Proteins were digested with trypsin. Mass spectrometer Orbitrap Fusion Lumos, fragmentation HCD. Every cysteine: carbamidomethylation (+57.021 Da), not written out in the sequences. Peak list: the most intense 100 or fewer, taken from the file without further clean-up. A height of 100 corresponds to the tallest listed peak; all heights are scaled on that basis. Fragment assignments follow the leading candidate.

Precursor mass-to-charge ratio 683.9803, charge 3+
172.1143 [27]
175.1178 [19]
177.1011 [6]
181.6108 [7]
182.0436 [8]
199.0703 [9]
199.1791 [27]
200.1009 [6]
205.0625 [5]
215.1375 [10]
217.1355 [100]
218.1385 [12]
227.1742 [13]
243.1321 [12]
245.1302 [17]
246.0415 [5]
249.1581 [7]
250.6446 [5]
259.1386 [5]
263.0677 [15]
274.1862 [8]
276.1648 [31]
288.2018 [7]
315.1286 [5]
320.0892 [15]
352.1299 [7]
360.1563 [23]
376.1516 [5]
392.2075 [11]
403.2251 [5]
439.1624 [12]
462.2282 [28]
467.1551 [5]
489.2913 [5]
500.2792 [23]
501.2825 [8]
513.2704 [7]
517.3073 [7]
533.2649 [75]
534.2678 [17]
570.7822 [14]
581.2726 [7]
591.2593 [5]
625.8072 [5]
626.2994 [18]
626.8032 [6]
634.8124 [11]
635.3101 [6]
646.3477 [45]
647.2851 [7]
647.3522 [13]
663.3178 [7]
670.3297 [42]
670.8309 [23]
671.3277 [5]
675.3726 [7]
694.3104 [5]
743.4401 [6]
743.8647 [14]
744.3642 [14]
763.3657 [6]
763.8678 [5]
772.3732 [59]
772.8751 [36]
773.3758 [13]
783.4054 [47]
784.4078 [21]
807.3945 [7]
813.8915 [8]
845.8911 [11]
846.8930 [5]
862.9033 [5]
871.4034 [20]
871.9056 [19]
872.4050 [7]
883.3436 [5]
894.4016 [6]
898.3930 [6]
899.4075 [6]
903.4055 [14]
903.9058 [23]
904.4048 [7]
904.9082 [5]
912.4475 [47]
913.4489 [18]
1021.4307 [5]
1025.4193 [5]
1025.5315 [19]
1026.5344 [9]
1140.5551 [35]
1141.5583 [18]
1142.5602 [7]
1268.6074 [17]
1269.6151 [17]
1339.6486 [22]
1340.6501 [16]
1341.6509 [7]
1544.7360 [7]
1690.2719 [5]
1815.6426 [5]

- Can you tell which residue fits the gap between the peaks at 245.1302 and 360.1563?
  The distance between the peaks is 115.0261, which fits the residue mass of aspartate (D), 115.0269.

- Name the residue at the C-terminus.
  Arginine, symbol R.

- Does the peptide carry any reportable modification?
  Yes. The peptide carries the following: oxidation on M4.

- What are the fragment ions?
  y1 +R at 175.12, y2 +T at 276.16, y4 +GE at 462.23, y5 +A at 533.26, y6 +I at 646.35, y7 +H at 783.41, y7^2 at 392.21, y8 +E at 912.45, y9 +I at 1025.53, y9^2 at 513.27, y10 +D at 1140.56, y10^2 at 570.78, y11 +Q at 1268.61, y11^2 at 634.81, y12 +A at 1339.65, y12^2 at 670.33, y13^2 +F at 743.86, y14^2 +G at 772.37, y15^2 +M(ox) at 845.89, y16^2 +D at 903.41, b2 +ML at 245.13, b3 +D at 360.16, y2-17 at 259.14, y11-18^2 at 625.81, y11-17^2 at 626.30, y14-18^2 at 763.37, y15-64^2 at 813.89, y16-64^2 at 871.40, y16-18^2 at 894.40, b6-64 at 647.29, a2 at 217.14, internal-AQ at 200.10, internal-M(ox)G at 205.06, internal-IE-28 at 215.14, internal-IE at 243.13, internal-DM(ox) at 263.07, internal-AQD at 315.13, internal-DM(ox)G at 320.09, internal-M(ox)GF at 352.13, internal-LDM(ox) at 376.15, internal-DM(ox)GF at 467.16, a2 13C at 218.14, y5 13C at 534.27, y11-17^2 13C at 626.80, y11^2 13C at 635.31, y6 13C at 647.35, y12^2 13C at 670.83, y12^2 13C2 at 671.33, y13^2 13C at 744.36, y14-18^2 13C at 763.87, y14^2 13C at 772.88, y14^2 13C2 at 773.38, y7 13C at 784.41, y16-64^2 13C at 871.91, y16-64^2 13C2 at 872.41, y16^2 13C at 903.91, y16^2 13C2 at 904.40, y16^2 13C3 at 904.91, y8 13C at 913.45, y9 13C at 1026.53, y10 13C at 1141.56, y10 13C2 at 1142.56, y11 13C at 1269.62, y12 13C at 1340.65, y12 13C2 at 1341.65

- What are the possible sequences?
  MLDM(ox)GFAQDIEHIAGETR - confident, 99%

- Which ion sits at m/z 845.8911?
  m/z 845.8911 represents y15^2, namely the last 15 residues (MGFAQDIEHIAGETR), charge 2+.

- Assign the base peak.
  m/z 217.1355 corresponds to a2, i.e. the first 2 residues (ML), charge 1+, minus CO.

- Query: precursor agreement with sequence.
  theoretical_mz=683.9838; error=-5.1 ppm.